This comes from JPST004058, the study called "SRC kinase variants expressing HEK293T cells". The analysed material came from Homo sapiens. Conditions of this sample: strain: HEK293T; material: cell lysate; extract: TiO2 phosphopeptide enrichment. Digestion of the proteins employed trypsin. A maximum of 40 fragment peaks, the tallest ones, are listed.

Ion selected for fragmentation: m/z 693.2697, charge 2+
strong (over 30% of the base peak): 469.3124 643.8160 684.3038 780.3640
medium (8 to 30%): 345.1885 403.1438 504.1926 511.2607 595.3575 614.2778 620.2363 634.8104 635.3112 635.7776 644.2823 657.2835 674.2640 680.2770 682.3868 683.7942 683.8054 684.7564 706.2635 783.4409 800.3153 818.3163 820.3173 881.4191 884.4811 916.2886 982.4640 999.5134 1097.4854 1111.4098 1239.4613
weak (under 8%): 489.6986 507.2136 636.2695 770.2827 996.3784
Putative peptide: SRTPS[Phospho]ASNDDQQ
How sure: 75%
Could also be: SRT[Phospho]PSASNDDQQ (prob. 10%); S[Phospho]RTPSASNDDQQ (prob. 5%)
Same sequence; the site is what is uncertain.
Protein match: Small glutamine-rich tetratricopeptide repeat-containing protein alpha (SGTA, O43765)
Location: 301-312
Species: Homo sapiens
Neutral mass: 1384.525 Da
Fragment ions for the first candidate: 345.1885 (b3), 507.2136 (b10-H3PO4++), 511.2607 (b5-H3PO4), 620.2363 (b11++), 644.2823 (p-H3PO4++), 680.2770 (b6), 684.7564 (p-NH3++), 706.2635 (y6), 996.3784 (b9), 1111.4098 (b10), 1239.4613 (b11)